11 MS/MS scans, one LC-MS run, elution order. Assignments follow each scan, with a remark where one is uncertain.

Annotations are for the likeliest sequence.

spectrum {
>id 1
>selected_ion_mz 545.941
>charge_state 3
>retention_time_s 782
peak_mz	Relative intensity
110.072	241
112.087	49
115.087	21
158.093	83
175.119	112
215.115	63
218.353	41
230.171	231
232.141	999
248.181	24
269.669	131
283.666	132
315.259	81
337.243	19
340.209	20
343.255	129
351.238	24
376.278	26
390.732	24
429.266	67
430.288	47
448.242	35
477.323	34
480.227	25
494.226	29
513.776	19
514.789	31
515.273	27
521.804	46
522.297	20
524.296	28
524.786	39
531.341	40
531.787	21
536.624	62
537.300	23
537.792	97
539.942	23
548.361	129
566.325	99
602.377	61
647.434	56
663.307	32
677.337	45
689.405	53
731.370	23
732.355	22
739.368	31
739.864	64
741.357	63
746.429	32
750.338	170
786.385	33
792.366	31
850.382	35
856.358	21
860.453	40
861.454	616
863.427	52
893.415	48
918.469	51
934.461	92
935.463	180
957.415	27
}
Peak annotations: no assignments
What it could be: unidentified

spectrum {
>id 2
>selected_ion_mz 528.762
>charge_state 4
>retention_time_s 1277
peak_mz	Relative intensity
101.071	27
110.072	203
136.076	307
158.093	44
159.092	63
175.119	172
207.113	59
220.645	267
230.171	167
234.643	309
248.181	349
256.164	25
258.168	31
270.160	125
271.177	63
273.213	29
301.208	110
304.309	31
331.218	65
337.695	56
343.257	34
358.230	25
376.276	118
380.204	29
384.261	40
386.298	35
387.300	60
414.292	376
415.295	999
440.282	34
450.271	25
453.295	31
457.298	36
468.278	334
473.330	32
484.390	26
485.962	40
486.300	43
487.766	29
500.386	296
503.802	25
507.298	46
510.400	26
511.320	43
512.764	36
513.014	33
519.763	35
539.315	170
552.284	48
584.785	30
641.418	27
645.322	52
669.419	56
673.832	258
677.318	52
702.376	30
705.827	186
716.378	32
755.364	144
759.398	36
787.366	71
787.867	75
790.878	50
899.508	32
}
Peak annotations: no assignments
What it could be: unassigned

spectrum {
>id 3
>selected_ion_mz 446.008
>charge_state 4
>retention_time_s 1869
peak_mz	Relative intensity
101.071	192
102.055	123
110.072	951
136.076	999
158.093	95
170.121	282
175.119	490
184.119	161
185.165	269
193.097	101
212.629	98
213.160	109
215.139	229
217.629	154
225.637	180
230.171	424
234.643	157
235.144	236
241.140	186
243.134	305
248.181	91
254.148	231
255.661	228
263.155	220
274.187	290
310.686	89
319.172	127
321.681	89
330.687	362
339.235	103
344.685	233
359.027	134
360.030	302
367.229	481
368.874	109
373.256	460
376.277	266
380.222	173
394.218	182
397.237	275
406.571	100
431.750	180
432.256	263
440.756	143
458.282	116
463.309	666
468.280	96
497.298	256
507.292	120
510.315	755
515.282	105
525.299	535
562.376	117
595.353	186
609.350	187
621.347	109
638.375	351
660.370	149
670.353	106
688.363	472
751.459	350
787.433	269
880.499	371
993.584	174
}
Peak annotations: [(175.119, "y1 +R"), (274.187, "y2 +V"), (373.256, "y3 +V"), (510.315, "y4 +H"), (255.661, "y4^2"), (638.375, "y5 +Q"), (751.459, "y6 +L"), (880.499, "y7 +E"), (440.756, "y7^2"), (993.584, "y8 +I"), (497.298, "y8^2"), (367.229, "b1 +(tmt)-H"), (184.119, "b1^2"), (468.280, "b2 +T"), (234.643, "b2^2"), (525.299, "b3 +G"), (263.155, "b3^2"), (688.363, "b4 +Y"), (344.685, "b4^2"), (787.433, "b5 +V"), (394.218, "b5^2"), (515.282, "b7^2 +IE"), (158.093, "y1-NH3"), (621.347, "y5-NH3"), (431.750, "y7-H2O^2"), (225.637, "b2-H2O^2"), (507.292, "b3-H2O"), (254.148, "b3-H2O^2"), (670.353, "b4-H2O"), (339.235, "a1"), (660.370, "a4"), (185.165, "int. VI-CO"), (213.160, "int. VI"), (215.139, "int. IE-CO"), (243.134, "int. IE"), (101.071, "imm Q"), (102.055, "imm E"), (110.072, "imm H"), (136.076, "imm Y"), (230.171, "whole tag"), (432.256, "y7-H2O^2 isotope")]
What it could be:
1. (tmt)-HTGYVIELQHVVR via the M+1 peak: 99%
Theoretical neutral mass: 1778.9994 Da; Residues the ladder does not order: none

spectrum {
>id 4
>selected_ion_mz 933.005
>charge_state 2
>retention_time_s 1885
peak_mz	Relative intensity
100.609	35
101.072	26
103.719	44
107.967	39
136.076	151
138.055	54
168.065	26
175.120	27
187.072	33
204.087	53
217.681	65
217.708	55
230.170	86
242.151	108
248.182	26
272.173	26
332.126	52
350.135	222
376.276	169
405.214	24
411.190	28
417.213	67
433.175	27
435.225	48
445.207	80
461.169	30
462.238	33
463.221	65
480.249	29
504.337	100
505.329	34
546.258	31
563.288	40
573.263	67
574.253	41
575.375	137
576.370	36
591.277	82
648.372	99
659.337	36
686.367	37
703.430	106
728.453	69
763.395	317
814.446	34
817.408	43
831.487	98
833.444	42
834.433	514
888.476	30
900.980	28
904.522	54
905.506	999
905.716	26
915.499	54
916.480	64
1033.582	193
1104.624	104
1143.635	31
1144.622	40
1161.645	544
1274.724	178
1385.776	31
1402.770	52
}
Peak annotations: [(376.276, "y1 +K(tmt)"), (504.337, "y2 +Q"), (575.375, "y3 +A"), (703.430, "y4 +Q"), (831.487, "y5 +Q"), (1033.582, "y7 +TT"), (1104.624, "y8 +A"), (1161.645, "y9 +G"), (1274.724, "y10 +I"), (1402.770, "y11 +Q"), (187.072, "b2 +EG"), (350.135, "b3 +Y"), (463.221, "b4 +L"), (591.277, "b5 +Q"), (915.499, "y6-NH3"), (1143.635, "y9-H2O"), (1144.622, "y9-NH3"), (1385.776, "y11-NH3"), (332.126, "b3-H2O"), (445.207, "b4-H2O"), (573.263, "b5-H2O"), (574.253, "b5-NH3"), (435.225, "a4"), (242.151, "int. LQ"), (405.214, "int. YLQ"), (462.238, "int. GYLQ"), (101.072, "imm Q"), (136.076, "imm Y"), (230.170, "whole tag")]
What it could be:
1. EGYLQIGATTQQAQK(tmt): 99%
Theoretical neutral mass: 1863.9893 Da; Residues the ladder does not order: E1-G2

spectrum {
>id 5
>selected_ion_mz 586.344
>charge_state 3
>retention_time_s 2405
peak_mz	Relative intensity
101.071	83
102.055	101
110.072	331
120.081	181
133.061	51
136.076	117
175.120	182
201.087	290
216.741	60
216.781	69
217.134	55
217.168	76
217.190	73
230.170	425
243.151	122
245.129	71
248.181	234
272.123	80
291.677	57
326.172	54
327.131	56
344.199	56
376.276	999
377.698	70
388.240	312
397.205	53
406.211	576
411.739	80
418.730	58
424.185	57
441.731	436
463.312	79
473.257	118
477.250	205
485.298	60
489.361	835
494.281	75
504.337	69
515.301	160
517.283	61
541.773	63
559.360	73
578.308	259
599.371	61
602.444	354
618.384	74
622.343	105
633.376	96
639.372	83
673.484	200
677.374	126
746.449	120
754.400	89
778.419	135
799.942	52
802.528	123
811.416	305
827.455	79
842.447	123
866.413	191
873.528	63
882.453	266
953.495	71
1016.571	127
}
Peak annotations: [(376.276, "y1 +K(tmt)"), (489.361, "y2 +L"), (602.444, "y3 +L"), (673.484, "y4 +A"), (802.528, "y5 +E"), (388.240, "b2 +(tmt)-SA"), (485.298, "b3 +P"), (639.372, "b5 +PG"), (754.400, "b6 +D"), (811.416, "b7 +G"), (882.453, "b8 +A"), (953.495, "b9 +A"), (272.123, "int. AAE"), (327.131, "int. PGDG"), (424.185, "int. PPGDG"), (102.055, "imm E"), (230.170, "whole tag")]
What it could be:
1. (tmt)-SAPPGDGAAEALLK(tmt) via the M+2 peak: 99%
Theoretical neutral mass: 1753.9980 Da; Protein match: Fatty acid desaturase 6 (Fads6, D3ZEE9); Residues the ladder does not order: S1-A2, P4-G5

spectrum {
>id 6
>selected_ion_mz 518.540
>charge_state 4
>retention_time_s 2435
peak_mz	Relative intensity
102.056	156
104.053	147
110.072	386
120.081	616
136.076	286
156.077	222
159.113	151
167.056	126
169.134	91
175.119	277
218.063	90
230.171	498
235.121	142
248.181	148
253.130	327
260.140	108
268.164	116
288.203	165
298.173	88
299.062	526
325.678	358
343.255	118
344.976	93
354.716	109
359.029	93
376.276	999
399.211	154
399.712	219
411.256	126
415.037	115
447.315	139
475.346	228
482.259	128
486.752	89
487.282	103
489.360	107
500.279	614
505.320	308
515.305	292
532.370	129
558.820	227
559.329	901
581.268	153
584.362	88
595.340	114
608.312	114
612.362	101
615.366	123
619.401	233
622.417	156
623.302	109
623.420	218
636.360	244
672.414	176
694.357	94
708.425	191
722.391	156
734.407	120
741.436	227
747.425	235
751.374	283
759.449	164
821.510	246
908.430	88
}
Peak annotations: [(376.276, "y1 +K(tmt)"), (505.320, "y2 +E"), (636.360, "y3 +M"), (482.259, "b2 +(tmt)-DH"), (595.340, "b3 +L"), (298.173, "b3^2"), (708.425, "b4 +L"), (354.716, "b4^2"), (821.510, "b5 +I"), (411.256, "b5^2"), (102.056, "imm E"), (104.053, "imm M"), (110.072, "imm H"), (230.171, "whole tag")]
What it could be:
1. (tmt)-DHLLIPVSNSEMEK(tmt) via the M+1 peak: 98%
Theoretical neutral mass: 2069.1233 Da; Protein match: N(G),N(G)-dimethylarginine dimethylaminohydrolase 1 (Ddah1, O08557); Residues the ladder does not order: D1-H2, P6-E11

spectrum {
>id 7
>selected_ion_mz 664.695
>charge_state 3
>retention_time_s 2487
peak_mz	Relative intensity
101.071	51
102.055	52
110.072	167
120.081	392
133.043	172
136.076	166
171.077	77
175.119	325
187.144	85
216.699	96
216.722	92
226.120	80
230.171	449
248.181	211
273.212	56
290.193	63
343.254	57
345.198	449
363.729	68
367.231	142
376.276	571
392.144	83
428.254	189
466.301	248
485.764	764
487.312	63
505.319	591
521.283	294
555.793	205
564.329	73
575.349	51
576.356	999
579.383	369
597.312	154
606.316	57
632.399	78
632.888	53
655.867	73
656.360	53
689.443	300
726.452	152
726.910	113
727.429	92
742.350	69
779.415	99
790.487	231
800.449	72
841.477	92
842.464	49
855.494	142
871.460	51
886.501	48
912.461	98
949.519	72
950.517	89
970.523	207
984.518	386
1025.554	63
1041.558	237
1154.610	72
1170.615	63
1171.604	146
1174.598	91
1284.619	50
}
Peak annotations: [(376.276, "y1 +K(tmt)"), (505.319, "y2 +E"), (576.356, "y3 +A"), (689.443, "y4 +L"), (790.487, "y5 +T"), (950.517, "y6 +C(cam)"), (367.231, "b1 +(tmt)-H"), (466.301, "b2 +V"), (579.383, "b3 +L"), (290.193, "b3^2"), (726.452, "b4 +F"), (363.729, "b4^2"), (855.494, "b5 +E"), (428.254, "b5^2"), (970.523, "b6 +D"), (485.764, "b6^2"), (1041.558, "b7 +A"), (521.283, "b7^2"), (487.312, "y2-H2O"), (1284.619, "b9-H2O"), (392.144, "int. FED"), (102.055, "imm E"), (110.072, "imm H"), (120.081, "imm F"), (133.043, "imm C(cam)"), (230.171, "whole tag")]
What it could be:
1. (tmt)-HVLFEDAC(cam)TLAEK(tmt) via the M+1 peak: 99%
Theoretical neutral mass: 1990.0599 Da; Protein match: Ras-related protein Rab-19 (Rab19, Q5M7U5); Residues the ladder does not order: none

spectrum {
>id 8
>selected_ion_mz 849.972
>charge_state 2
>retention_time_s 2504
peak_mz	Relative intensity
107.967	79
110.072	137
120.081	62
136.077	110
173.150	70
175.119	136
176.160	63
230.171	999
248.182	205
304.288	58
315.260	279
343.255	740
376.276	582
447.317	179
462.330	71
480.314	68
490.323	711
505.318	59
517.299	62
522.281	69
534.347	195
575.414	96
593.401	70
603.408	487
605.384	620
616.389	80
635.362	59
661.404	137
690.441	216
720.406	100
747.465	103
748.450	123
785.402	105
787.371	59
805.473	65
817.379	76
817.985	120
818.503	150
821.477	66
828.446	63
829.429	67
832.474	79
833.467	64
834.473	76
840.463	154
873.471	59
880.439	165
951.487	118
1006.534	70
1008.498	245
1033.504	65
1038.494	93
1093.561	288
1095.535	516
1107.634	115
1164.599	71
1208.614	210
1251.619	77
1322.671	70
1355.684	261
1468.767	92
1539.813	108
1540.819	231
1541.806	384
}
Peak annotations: [(376.276, "y1 +K(tmt)"), (447.317, "y2 +A"), (534.347, "y3 +S"), (605.384, "y4 +A"), (720.406, "y5 +D"), (880.439, "y6 +C(cam)"), (951.487, "y7 +A"), (1008.498, "y8 +G"), (1095.535, "y9 +S"), (1208.614, "y10 +I"), (1355.684, "y11 +F"), (343.255, "b1 +(tmt)-L"), (490.323, "b2 +F"), (603.408, "b3 +I"), (690.441, "b4 +S"), (747.465, "b5 +G"), (818.503, "b6 +A"), (1093.561, "b8 +C(cam)D"), (1164.599, "b9 +A"), (1251.619, "b10 +S"), (1322.671, "b11 +A"), (315.260, "a1"), (462.330, "a2"), (575.414, "a3"), (840.463, "p-H2O^2"), (120.081, "imm F"), (230.171, "whole tag")]
What it could be:
1. (tmt)-LFISGAC(cam)DASAK(tmt) via the M+1 peak: 99%
Theoretical neutral mass: 1696.9224 Da; Protein match: Guanine nucleotide-binding protein G(I)/G(S)/G(T) subunit beta-3 (Gnb3, P52287); Residues the ladder does not order: none

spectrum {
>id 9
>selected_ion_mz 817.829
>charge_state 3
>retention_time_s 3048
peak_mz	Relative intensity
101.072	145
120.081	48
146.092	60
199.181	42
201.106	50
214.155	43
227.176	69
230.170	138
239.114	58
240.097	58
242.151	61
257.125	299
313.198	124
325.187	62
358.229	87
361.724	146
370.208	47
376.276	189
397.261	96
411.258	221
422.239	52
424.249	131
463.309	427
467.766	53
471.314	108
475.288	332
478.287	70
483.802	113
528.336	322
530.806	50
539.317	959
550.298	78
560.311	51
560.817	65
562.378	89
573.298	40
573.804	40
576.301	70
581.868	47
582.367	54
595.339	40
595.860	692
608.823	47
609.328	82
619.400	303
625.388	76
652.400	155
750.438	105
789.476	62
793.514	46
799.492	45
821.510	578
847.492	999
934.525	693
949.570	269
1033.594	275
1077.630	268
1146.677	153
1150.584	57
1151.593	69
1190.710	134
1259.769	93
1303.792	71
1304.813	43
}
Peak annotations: [(376.276, "y1 +K(tmt)"), (463.309, "y2 +S"), (562.378, "y3 +V"), (619.400, "y4 +G"), (750.438, "y5 +M"), (847.492, "y6 +P"), (424.249, "y6^2"), (934.525, "y7 +S"), (467.766, "y7^2"), (1033.594, "y8 +V"), (1146.677, "y9 +L"), (1259.769, "y10 +I"), (358.229, "b1 +(tmt)-Q"), (471.314, "b2 +L"), (528.336, "b3 +G"), (625.388, "b4 +P"), (821.510, "b6 +PV"), (949.570, "b7 +Q"), (1077.630, "b8 +Q"), (1190.710, "b9 +I"), (1303.792, "b10 +I"), (793.514, "a6"), (199.181, "int. II-CO"), (214.155, "int. QI-CO"), (227.176, "int. II"), (242.151, "int. QI"), (257.125, "int. QQ"), (325.187, "int. PVQ"), (370.208, "int. QQI"), (422.239, "int. PPVQ"), (550.298, "int. PPVQQ"), (101.072, "imm Q"), (230.170, "whole tag")]
What it could be:
1. (tmt)-QLGPPVQQIILVSPMGVSK(tmt) via the M+2 peak: 99%
Theoretical neutral mass: 2448.4544 Da; Protein match: General vesicular transport factor p115 (Uso1, P41542); Residues the ladder does not order: P5-V6

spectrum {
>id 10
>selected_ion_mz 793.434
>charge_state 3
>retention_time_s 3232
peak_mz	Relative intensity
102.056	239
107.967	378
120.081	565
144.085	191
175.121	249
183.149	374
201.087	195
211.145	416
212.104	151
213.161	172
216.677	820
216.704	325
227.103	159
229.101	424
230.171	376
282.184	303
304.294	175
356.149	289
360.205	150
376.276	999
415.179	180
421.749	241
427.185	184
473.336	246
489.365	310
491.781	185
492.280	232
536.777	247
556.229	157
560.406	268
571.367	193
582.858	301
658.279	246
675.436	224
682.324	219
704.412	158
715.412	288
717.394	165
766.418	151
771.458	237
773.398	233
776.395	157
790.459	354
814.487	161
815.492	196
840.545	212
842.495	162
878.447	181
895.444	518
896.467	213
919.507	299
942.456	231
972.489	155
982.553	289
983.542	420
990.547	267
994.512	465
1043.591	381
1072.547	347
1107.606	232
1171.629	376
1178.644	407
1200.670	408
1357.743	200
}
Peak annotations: [(376.276, "y1 +K(tmt)"), (489.365, "y2 +I"), (560.406, "y3 +A"), (675.436, "y4 +D"), (790.459, "y5 +N(deam)"), (919.507, "y6 +E"), (990.547, "y7 +A"), (1200.670, "y9 +PL"), (766.418, "b4"), (895.444, "b5 +E"), (994.512, "b6 +V"), (1107.606, "b7 +L"), (1178.644, "b8 +A"), (282.184, "int. LAP"), (102.056, "imm E"), (120.081, "imm F"), (230.171, "whole tag")]
What it could be:
1. (tmt)-EM(ox)IFEVLAPLAEN(deam)DAIK(tmt): 99%
Theoretical neutral mass: 2377.2856 Da; Protein match: Rap1 GTPase-GDP dissociation stimulator 1 (Rap1gds1, A0A0G2K1D2); Residues the ladder does not order: E1-F4, P9-L10

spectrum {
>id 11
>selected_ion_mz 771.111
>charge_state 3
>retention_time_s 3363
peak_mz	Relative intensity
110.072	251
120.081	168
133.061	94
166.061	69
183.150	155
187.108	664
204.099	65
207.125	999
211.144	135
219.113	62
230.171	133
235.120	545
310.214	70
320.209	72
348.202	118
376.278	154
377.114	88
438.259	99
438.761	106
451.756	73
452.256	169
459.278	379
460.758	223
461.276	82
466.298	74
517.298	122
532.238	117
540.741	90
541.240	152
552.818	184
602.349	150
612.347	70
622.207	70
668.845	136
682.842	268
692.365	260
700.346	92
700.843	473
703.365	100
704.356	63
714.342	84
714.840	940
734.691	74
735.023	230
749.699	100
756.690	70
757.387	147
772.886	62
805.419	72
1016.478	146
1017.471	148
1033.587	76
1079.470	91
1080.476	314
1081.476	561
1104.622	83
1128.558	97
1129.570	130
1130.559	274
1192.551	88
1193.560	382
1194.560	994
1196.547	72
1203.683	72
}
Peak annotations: [(187.108, "y2 +PA"), (466.298, "b2 +(tmt)-HV"), (460.758, "b6^2"), (1033.587, "b7 +L"), (517.298, "b7^2"), (1104.622, "b8 +A"), (552.818, "b8^2"), (1203.683, "b9 +V"), (602.349, "b9^2"), (451.756, "b6-H2O^2"), (110.072, "imm H"), (230.171, "whole tag")]
What it could be:
1. (tmt)-HVPEEVLAVLEQEPIVLPA: 60%

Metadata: This one is from Rattus norvegicus. Conditions of this sample: material: adenohypophysis; multiplexed conditions: negative control and GnRH (gonadorelin) treated. Peptides were produced with trypsin as the protease. Mass spectrometer Q Exactive HF, fragmentation HCD.